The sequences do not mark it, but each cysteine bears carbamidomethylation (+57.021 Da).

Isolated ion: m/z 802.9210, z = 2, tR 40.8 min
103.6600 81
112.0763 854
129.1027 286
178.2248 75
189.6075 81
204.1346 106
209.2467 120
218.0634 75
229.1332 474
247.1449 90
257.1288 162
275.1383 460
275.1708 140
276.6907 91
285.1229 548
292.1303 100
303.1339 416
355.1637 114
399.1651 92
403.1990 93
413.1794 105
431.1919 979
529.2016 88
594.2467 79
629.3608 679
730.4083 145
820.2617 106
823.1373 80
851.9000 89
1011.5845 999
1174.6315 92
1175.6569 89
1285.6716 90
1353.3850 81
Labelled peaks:
ion	m/z
y9	1011.5845
b3	431.1919
a1	112.0763
y5	629.3608
b2-H2O	285.1229
a2	275.1383
b2	303.1339
y1-H2O	129.1027
y6	730.4083
internal PEQ	355.1637
b3-H2O	413.1794
internal YQ	292.1303
a3	403.1990
y11-NH3	1285.6716
Putative peptide: (ac)-PYQYPALTPEQKK [fairly high, 90%]
Modifications: acetylation on the N-terminus
Formula: C75H113N17O22
Calculated monoisotopic mass: 1603.8246 Da
Mass error: +1.8 ppm
Intensity explained: 72%
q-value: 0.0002
Taxon: Homo sapiens
Order not fixed by the main ion series: P1-Y2, P5-L7, P9-K13

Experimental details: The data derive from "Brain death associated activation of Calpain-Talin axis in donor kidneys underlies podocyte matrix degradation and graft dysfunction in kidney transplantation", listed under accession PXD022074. Sample from Homo sapiens. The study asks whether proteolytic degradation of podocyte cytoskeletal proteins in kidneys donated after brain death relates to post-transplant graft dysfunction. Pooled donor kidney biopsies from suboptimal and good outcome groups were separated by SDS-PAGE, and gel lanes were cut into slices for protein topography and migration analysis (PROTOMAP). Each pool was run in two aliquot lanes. Experimental condition: run type: fraction series; material: kidney cortex biopsy, pooled; fraction: gel slice 15. enzyme=trypsin. Note that the instrument was Q Exactive HF.